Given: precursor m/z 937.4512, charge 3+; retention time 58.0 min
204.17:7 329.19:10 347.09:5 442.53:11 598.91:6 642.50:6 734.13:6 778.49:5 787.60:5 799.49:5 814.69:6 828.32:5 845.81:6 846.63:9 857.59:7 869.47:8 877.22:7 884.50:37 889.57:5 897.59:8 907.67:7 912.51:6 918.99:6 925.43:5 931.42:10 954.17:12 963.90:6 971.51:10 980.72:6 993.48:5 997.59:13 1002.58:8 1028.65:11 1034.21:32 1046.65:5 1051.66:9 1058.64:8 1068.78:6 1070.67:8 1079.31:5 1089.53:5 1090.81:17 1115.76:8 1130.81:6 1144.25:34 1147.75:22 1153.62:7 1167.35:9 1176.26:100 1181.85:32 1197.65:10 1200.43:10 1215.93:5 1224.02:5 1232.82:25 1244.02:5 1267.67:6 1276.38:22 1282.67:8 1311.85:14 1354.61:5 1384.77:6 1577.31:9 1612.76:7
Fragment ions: 329.19 [y3 +PGR], 787.60 [y7], 884.50 [y8 +P], 997.59 [y9 +L], 1153.62 [y11 +GV], 954.17 [y17^2+], 1034.21 [y18^2+ +C[Carbamidomethyl]], 1090.81 [y19^2+ +L], 1147.75 [y20^2+ +N], 1176.26 [y21^2+ +G], 1276.38 [y23^2+ +SI], 1311.85 [y24^2+ +A], 347.09 [b4], 907.67 [b17^2+], 963.90 [b18^2+ +L], 1167.35 [y21-H2O^2+], 1232.82 [y22^2+ or b23-H2O^2+], 931.42 [precursor-H2O^3+]
Call: TSASIGNLC[Carbamidomethyl]TDARM[Oxidation]YGVLPWNASPGR (firm)
Modified residues: carbamidomethylation on C9 and oxidation on M14 | Matched intensity: 49% | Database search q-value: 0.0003 | Protein match: Myelin proteolipid protein isoform X1 (PLP1, A0ABM5EVG8) | Position in protein: 229-254

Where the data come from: Biological source: Pogona vitticeps. The proteins had been digested by trypsin. The mass spectrometer was Orbitrap Fusion Lumos. Fragment tolerance: 0.5 m/z.